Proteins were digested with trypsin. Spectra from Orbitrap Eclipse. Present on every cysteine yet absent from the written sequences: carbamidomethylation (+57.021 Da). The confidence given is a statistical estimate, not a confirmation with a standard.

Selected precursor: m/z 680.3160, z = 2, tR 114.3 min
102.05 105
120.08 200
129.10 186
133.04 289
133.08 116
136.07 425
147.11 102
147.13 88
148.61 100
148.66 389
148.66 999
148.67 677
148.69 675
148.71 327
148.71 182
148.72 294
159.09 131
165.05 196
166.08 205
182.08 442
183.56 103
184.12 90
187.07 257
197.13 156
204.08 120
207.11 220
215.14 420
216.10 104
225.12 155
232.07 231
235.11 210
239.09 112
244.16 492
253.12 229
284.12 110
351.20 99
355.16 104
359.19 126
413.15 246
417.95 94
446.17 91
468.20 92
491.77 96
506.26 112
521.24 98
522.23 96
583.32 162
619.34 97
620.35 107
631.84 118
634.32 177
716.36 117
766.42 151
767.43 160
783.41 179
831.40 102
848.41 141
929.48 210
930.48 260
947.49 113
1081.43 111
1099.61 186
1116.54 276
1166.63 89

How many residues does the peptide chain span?
It has 12 residues.

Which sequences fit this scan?
* SFANTLVDVCAY (0.99)

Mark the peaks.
[(182.08, "y1"), (136.07, "immonium Y"), (133.04, "immonium C(cam)"), (413.15, "y3"), (253.12, "y2"), (207.11, "a2"), (235.11, "b2"), (120.08, "immonium F"), (634.32, "b6"), (848.41, "b8"), (716.36, "b7-NH3"), (521.24, "b5"), (446.17, "int(DVCA)")]

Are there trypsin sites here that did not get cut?
There are none.

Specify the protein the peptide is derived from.
26S proteasome non-ATPase regulatory subunit 2 (PSMD2, Q13200), residues 589 to 600.

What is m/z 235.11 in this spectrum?
The signal at m/z 235.11 is annotated b2: the first 2 residues (SF), charge 1+.